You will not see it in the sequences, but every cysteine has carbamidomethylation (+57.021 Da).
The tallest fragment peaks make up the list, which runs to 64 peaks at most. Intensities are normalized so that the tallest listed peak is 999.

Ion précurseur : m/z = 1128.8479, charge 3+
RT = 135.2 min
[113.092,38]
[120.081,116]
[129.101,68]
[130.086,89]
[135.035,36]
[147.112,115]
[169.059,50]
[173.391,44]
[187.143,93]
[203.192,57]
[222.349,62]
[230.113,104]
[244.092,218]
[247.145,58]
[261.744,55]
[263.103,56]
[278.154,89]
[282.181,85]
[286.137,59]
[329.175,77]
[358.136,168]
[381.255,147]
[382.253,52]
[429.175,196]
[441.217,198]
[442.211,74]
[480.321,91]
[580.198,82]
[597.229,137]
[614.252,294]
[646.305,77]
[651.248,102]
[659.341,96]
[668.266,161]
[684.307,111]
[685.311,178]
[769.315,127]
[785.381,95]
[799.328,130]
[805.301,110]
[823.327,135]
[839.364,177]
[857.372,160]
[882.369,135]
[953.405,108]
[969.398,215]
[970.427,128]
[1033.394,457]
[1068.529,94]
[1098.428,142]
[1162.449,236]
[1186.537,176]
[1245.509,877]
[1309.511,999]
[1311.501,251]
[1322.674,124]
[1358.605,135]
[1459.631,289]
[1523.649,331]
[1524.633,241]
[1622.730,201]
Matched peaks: y1 +K = 147.112 | y2 +M = 278.154 | y3 +Y = 441.217 | y5 +NE = 684.307 | y6 +D = 799.328 | y8 +SM[Oxidation] = 1033.394 | y9 +E = 1162.449 | y10 +F = 1309.511 | y12 +TI = 1523.649 | y13 +V = 1622.730 | b2 +NE = 244.092 | b3 +N = 358.136 | b4 +A = 429.175 | b6 +NA = 614.252 | b9 +ATA = 857.372 | b12 +LTD = 1186.537 | y1-H2O = 129.101 | y1-NH3 = 130.086 | y7-CH4SO = 882.369 | y8-CH4SO = 969.398 | y10-CH4SO = 1245.509 | b6-NH3 = 597.229 | b7-NH3 = 668.266 | b8-NH3 = 769.315 | b9-H2O = 839.364 | internal-TQ = 230.113 | internal-FV = 247.145 | immonium F = 120.081
Match: NENANAATALTDVTTQFVTIFESM[Oxidation]DNEYMK
Est. probability: 99%
Modifications: oxidation on M24 | Mass error: +1.3 ppm | Explained intensity: 65% | Bonds covered: 16 of 29 | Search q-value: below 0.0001 | Observed mass: 3383.522 Da | Order not shown by the fragments: N1-E2, N5-A6, A7-A9, L10-D12, V13-F17, T19-I20, S23-M24, N26-E27

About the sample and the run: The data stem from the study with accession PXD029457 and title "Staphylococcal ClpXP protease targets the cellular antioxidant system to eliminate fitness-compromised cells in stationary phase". The sample material stems from Staphylococcus aureus. The proteins were cleaved with trypsin. Instrument of acquisition: Orbitrap Fusion Lumos.